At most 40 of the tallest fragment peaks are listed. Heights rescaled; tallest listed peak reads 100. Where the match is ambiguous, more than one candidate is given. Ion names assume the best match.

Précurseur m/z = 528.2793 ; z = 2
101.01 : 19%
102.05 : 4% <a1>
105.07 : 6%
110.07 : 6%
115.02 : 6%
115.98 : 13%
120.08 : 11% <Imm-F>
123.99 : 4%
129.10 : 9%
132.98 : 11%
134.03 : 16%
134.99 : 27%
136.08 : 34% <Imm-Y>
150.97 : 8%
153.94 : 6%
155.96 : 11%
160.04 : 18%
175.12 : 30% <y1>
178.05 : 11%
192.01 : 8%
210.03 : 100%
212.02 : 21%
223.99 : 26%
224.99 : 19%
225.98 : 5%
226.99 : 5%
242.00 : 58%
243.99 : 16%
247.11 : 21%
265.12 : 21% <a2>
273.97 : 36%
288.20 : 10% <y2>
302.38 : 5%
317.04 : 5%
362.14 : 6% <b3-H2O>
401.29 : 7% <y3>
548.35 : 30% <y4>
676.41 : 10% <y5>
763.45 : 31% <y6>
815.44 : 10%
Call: EYSQFLLR, secure
PTMs: none
Precursor error: -0.7 ppm
Explained intensity: 28%
Bonds covered: 6 of 7
Measured neutral mass: 1054.544 Da
Residues the ladder does not order: E1-Y2

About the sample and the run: Enzyme: trypsin. What were the spectra measured on? Orbitrap Fusion. Peaks come from MaxQuant's processed lists, in which most multiply charged fragments are given as 1+.